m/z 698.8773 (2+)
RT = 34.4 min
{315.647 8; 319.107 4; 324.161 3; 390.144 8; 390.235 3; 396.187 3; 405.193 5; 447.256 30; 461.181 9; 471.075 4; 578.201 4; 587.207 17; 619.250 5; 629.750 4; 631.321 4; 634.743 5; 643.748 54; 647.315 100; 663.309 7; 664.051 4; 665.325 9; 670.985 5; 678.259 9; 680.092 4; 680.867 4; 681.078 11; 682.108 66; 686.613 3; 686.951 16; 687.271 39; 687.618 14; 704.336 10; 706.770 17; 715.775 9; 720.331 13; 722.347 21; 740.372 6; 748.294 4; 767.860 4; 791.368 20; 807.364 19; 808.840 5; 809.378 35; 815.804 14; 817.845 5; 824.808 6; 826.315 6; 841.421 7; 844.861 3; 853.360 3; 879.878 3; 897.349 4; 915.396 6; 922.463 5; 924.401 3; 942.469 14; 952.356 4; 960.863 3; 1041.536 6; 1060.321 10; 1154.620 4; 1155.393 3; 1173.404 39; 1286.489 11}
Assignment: EIIVTTPHPTAAF
ID confidence: 0.70
Also possible: other, 0.30
Precursor neutral mass: 1395.740 Da
What each peak is:
ion	m/z
y7	740.372
y8	841.421
y9	942.469
y10	1041.536
y11	1154.620

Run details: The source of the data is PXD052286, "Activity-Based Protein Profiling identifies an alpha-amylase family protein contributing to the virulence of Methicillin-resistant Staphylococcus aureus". Sample: Staphylococcus aureus. Digestion of the proteins employed trypsin. Which instrument and fragmentation? LTQ Orbitrap and CID.